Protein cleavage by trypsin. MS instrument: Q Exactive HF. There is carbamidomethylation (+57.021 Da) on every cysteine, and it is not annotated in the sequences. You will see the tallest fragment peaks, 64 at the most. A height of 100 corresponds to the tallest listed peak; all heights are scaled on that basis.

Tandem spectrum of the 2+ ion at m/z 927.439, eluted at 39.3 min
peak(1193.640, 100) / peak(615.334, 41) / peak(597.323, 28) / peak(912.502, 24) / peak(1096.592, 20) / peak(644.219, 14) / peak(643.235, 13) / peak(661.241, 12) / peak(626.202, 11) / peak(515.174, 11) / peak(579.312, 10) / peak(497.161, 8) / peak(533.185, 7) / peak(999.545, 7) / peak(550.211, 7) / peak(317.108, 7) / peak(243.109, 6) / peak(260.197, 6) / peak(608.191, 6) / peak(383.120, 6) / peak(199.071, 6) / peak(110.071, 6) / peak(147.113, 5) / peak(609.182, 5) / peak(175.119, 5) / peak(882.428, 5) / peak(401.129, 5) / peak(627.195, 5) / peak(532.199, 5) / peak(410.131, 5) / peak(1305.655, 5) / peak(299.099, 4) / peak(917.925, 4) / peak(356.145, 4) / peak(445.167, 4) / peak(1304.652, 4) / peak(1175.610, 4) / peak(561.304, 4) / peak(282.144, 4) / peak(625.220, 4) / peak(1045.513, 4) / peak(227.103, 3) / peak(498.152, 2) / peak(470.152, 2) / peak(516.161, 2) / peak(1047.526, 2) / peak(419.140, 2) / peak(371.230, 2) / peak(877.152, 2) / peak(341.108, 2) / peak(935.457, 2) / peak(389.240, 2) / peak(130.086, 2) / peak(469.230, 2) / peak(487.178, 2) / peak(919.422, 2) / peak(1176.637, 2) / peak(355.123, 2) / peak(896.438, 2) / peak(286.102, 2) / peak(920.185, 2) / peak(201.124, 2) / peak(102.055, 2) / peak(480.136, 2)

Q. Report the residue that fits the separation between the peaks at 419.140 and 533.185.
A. Peak-to-peak difference 114.045; matches asparagine (N), residue mass 114.043.

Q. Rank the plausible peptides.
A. ESSDNQPPSPSLPEELK (confidence 99%)

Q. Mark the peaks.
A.
- 102.055: a1
- 130.086: y1-17
- 147.113: y1
- 199.071: b2-18
- 201.124: internal SL
- 227.103: internal PE
- 243.109: internal NQ
- 260.197: y2
- 282.144: internal PPS
- 286.102: b3-18
- 299.099: internal SDN-18
- 317.108: internal SDN
- 356.145: internal PEE
- 371.230: y3-18
- 389.240: y3
- 401.129: b4-18
- 419.140: b4
- 445.167: internal SDNQ
- 469.230: internal LPEE
- 515.174: b5-18
- 516.161: b5-17
- 533.185: b5
- 579.312: internal PPSPSL
- 597.323: y11(2+)
- 615.334: y5
- 643.235: b6-18
- 644.219: b6-17
- 661.241: b6
- 912.502: y8
- 1096.592: y10
- 1193.640: y11

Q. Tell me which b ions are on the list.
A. b4, b5 and b6.